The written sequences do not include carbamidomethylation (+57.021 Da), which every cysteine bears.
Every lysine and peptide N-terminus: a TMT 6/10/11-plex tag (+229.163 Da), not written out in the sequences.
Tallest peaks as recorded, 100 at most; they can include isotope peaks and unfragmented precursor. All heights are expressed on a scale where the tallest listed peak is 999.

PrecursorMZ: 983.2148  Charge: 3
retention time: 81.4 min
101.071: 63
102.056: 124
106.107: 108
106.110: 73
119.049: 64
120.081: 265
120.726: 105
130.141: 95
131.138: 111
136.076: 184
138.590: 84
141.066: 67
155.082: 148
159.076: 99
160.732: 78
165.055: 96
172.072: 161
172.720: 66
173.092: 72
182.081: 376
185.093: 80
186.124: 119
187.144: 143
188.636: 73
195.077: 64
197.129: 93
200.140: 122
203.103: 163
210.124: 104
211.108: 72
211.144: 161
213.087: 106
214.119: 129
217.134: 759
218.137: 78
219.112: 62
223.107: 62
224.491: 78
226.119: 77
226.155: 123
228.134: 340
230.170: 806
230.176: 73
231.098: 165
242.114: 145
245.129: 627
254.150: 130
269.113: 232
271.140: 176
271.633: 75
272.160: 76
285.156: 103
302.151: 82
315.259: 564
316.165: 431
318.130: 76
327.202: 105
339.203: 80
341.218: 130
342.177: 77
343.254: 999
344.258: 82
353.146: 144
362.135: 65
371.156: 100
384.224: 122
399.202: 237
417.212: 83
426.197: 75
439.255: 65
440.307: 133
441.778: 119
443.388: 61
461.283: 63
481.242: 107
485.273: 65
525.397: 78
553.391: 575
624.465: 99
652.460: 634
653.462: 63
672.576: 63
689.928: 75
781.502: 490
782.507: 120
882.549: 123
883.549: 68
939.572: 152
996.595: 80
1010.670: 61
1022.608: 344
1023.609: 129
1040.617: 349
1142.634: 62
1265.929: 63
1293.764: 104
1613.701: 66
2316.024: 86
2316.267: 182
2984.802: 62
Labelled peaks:
- y1, 182.081
- y2, 269.113
- b1, 343.254
- b2, 440.307
- b3, 553.391
- b4, 652.460
- b5, 781.502
- b6, 882.549
- b7, 939.572
- b8, 1040.617
- b8-H2O, 1022.608
- b11-H2O, 1293.764
- a1, 315.259
- a3, 525.397
- a4, 624.465
- int(GTL-H2O), 254.150
- int(GNV), 271.140
- int(GTL), 272.160
- int(LGN), 285.156
- int(PFA), 316.165
- int(TES), 318.130
- int(VQV), 327.202
- int(QVI), 341.218
- int(NVQ), 342.177
- int(LGNV), 384.224
- int(GNVQ), 399.202
- int(PFAT), 417.212
- int(PLVE), 439.255
- Imm-Q, 101.071
- Imm-E, 102.056
- Imm-F, 120.081
- Imm-Y, 136.076
- tag ion, 230.170
- reporter, 130.141
- reporter, 131.138
- b1 M+1, 344.258
- b4 M+1, 653.462
- b5 M+1, 782.507
- b6 M+1, 883.549
- b8-H2O M+1, 1023.609
Candidate peptides:
- IPLVETGTLGTLGNVQVIVPFATESY 90%
PTMs: only the fixed ones
Theoretical neutral mass: 2946.6157 Da
Bond coverage: 10 of 25
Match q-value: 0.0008
Organism: Drosophila melanogaster
Peptide ends: one end was not made by the enzyme

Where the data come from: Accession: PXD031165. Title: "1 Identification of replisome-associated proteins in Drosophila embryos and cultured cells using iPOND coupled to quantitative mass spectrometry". The sample was prepared from Drosophila melanogaster. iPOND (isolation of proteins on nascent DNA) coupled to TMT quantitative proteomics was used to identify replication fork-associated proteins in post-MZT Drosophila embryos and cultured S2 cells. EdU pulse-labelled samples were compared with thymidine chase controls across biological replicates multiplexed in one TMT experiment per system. Sample conditions: material: whole embryos; time: 3-5 h after egg laying (post-MZT); extract: iPOND streptavidin pull-down of EdU-labelled nascent chromatin; multiplexed conditions: EdU pulse and thymidine chase replicates. Cleavage enzyme: trypsin. Ion dissociation was performed by HCD.